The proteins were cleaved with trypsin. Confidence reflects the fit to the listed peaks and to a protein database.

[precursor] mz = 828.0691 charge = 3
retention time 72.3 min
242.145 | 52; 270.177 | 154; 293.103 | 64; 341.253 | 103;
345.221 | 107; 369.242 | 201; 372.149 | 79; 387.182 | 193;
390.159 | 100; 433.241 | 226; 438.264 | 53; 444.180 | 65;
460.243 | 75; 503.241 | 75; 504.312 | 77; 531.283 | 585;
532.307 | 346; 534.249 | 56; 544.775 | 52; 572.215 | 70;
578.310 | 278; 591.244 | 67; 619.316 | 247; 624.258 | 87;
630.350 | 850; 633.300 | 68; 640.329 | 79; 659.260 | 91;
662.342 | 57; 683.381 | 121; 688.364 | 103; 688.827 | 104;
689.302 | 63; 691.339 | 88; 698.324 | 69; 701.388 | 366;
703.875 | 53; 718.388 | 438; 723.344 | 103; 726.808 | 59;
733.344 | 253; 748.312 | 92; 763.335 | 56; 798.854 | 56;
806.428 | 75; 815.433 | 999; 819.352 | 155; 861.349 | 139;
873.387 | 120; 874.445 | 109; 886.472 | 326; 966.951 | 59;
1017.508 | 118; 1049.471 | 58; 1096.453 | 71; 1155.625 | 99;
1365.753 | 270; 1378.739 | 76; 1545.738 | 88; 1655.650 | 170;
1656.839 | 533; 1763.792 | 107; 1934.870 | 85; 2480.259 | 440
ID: VAVVYWSSTGNTEAMANAVADGIR (confidence 99%)
Mods: none | Formula: C107H168N30O36S | Intensity explained: 52% | Backbone bonds with an ion: 13 of 23 | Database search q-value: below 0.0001 | Measured neutral mass: 2481.185 Da | Order not fixed by the main ion series: V1-V3, S7-E13, G22-R24
Assigned peaks:
- 815.433: y8
- 630.350: y6
- 531.283: y5
- 718.388: b6
- 701.388: y7
- 532.307: b5
- 886.472: y9
- 433.241: int AVVY
- 369.242: b4
- 270.177: b3
- 683.381: y7-H2O
- 1017.508: y10
- 874.445: b8-H2O
- 345.221: y3
- 1763.792: b17-H2O
- 341.253: a4
- 1934.870: b19-NH3
- 504.312: a5
- 460.243: y4
- 966.951: y19-H2O++
- 544.775: y11++